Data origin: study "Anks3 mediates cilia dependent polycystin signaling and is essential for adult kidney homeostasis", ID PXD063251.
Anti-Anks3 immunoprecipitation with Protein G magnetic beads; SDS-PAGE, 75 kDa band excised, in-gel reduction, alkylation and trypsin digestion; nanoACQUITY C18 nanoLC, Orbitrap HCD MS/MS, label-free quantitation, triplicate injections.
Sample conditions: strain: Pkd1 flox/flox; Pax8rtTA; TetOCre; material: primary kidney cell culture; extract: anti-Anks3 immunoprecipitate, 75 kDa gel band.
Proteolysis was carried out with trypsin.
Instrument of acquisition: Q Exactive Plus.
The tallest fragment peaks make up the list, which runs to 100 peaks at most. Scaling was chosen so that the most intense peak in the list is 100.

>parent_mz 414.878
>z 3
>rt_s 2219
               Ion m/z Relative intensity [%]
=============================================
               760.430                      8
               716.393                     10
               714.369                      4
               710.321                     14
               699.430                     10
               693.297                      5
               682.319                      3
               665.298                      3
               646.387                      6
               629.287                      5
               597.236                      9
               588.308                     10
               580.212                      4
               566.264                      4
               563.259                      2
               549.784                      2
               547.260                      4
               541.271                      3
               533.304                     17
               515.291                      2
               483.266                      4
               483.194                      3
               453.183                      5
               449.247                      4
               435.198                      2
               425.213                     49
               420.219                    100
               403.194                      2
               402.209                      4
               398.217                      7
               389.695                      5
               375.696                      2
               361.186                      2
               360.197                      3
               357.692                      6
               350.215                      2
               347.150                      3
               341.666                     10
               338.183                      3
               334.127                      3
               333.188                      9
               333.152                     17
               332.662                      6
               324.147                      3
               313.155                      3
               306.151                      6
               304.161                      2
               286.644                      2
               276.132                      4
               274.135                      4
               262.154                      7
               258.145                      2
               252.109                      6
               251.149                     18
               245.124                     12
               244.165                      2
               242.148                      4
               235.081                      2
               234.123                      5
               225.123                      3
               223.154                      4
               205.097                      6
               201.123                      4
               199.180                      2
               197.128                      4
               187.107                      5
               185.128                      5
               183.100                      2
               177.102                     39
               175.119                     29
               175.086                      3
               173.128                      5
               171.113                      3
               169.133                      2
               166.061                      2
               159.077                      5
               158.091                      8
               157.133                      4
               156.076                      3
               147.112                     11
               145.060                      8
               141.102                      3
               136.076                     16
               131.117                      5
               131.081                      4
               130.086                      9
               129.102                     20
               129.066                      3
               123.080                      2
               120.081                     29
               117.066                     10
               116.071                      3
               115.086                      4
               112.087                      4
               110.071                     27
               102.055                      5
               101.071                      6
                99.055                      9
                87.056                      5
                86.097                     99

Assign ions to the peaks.
175.119 = y1, 262.154 = y2, 333.188 = y3, 420.219 = y4, 533.304 = y5, 646.387 = y6, 760.430 = y7, 449.247 = y8^2, 549.784 = y10^2, 145.060 = b2, 483.194 = b5, 597.236 = b6, 710.321 = b7, 158.091 = y1-17, 245.124 = y2-17, 402.209 = y4-18, 403.194 = y4-17, 515.291 = y5-18, 541.271 = y10-17^2, 580.212 = b6-17, 693.297 = b7-17, 347.150 = b7-17^2, 117.066 = a2, 131.081 = internal SA-28, 159.077 = internal SA, 173.128 = internal LS-28, 201.123 = internal LS, 252.109 = internal NH, 453.183 = internal SNHN, 86.097 = Imm-L/I, 87.056 = Imm-N, 110.071 = Imm-H, 112.087 = Imm-R-17

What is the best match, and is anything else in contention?
  GSSNHNLLSASR | secure

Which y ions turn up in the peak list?
y1, y2, y3, y4, y5, y6, y7, y8 and y10.

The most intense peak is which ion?
At m/z 420.219: y4, corresponding to the last 4 residues (SASR), charge 1+.